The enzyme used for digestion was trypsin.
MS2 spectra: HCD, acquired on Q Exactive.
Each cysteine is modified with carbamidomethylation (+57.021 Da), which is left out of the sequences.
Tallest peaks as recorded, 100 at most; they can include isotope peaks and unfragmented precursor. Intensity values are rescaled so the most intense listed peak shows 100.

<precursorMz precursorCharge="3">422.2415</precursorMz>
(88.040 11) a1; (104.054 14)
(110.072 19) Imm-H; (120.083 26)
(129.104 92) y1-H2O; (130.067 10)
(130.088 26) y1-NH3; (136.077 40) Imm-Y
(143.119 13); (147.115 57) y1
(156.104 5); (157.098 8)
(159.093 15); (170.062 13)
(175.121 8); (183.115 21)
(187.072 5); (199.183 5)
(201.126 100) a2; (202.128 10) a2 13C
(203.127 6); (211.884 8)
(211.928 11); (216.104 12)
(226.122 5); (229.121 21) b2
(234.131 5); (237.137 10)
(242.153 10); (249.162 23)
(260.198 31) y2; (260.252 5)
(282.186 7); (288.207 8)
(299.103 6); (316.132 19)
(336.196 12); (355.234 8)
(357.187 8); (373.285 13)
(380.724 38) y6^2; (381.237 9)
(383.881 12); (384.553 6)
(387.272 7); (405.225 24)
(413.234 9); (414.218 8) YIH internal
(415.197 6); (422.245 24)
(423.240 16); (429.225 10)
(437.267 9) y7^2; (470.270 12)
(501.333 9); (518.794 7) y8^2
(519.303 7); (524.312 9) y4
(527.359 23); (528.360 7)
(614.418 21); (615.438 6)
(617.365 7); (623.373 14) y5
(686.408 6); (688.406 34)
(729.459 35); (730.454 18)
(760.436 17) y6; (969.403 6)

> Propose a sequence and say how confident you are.
DLYIHVTYIK
Confidence in the match: confident, 99%
Runners-up: n/a

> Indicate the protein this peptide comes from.
Golgi-resident adenosine 3',5'-bisphosphate 3'-phosphatase (BPNT2, Q9NX62), residues 288 to 297.

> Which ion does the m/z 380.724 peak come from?
The peak at m/z 380.724 is y6^2: the last 6 residues (HVTYIK), charge 2+.